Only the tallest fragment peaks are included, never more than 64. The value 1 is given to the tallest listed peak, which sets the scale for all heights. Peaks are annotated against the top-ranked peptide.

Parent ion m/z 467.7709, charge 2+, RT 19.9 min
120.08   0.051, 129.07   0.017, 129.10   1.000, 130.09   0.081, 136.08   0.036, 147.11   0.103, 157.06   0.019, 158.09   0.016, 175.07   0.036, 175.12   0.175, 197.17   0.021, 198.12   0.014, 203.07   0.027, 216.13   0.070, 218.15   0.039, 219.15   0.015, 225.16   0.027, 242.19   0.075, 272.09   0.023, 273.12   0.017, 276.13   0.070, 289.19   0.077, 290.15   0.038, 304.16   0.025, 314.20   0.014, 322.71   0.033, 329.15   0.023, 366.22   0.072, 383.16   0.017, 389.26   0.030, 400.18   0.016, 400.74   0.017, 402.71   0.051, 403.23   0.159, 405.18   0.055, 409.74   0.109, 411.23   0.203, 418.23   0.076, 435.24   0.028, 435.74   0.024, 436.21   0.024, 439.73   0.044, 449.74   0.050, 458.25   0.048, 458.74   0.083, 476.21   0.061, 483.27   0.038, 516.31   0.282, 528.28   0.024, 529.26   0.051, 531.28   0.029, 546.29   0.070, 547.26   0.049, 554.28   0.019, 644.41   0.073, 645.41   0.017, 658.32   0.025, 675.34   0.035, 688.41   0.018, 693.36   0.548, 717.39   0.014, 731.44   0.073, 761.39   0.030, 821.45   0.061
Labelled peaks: 120.08 -> F immonium, 129.10 -> y1-H2O, 130.09 -> y1-NH3, 147.11 -> y1, 218.15 -> y2, 225.16 -> b2-NH3, 242.19 -> b2, 289.19 -> y3, 329.15 -> internal QEA, 389.26 -> b3, 400.18 -> internal QEAA, 402.71 -> y7-NH3^2+, 405.18 -> internal FQE, 411.23 -> y7^2+, 418.23 -> y4, 476.21 -> internal FQEA, 528.28 -> y5-H2O, 529.26 -> y5-NH3, 546.29 -> y5, 675.34 -> y6-H2O, 693.36 -> y6, 717.39 -> b6, 821.45 -> y7
Best match: LKFQEAAK [very strong, 99%]
Modified residues: none
Formula: C43H71N11O12
Intensity explained: 58%
Bonds covered: 7 of 7
Neutral mass: 933.527 Da
Order taken from the database: none

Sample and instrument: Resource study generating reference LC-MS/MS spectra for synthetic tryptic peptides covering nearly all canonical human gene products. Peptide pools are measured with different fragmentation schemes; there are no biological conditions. Fragmentation mode: HCD. The sample consists of synthetic peptides.